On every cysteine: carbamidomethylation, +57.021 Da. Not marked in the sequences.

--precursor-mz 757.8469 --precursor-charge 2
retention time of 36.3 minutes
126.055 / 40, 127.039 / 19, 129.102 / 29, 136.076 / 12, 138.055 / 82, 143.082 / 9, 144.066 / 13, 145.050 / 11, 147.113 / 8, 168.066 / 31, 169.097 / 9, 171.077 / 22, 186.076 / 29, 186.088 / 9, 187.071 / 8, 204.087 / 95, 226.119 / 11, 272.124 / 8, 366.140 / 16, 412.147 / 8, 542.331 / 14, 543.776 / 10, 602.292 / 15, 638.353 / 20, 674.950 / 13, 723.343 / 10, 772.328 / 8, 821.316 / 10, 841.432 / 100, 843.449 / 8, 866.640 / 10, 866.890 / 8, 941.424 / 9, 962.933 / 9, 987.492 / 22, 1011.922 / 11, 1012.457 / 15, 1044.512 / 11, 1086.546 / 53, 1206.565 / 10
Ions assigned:
mz,ion
1086.546,y11
129.102,y1-H2O
542.331,y5
543.776,y11²⁺
412.147,b5-NH3
147.113,y1
Best candidate: AGNGEPSDGSTPQVAK
Confidence in the match: tentative
Precursor neutral mass: 1513.679 Da

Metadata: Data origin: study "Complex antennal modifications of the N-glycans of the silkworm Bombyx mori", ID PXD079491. Species: Bombyx mori. The study characterises the N-glycome and N-glycoproteome of the silkworm Bombyx mori larvae and pupae, including virus-susceptible and virus-resistant strains, and finds glucuronylated and phosphorylcholine-modified glycans. The deposited run is a HILIC-enriched tryptic glycopeptide sample used to identify which proteins carry these glycans. Experimental condition: extract: HILIC glycopeptide enrichment, trypsin in-solution digest. The enzyme used for digestion was trypsin. MS instrument: Q Exactive HF | fragmentation: HCD.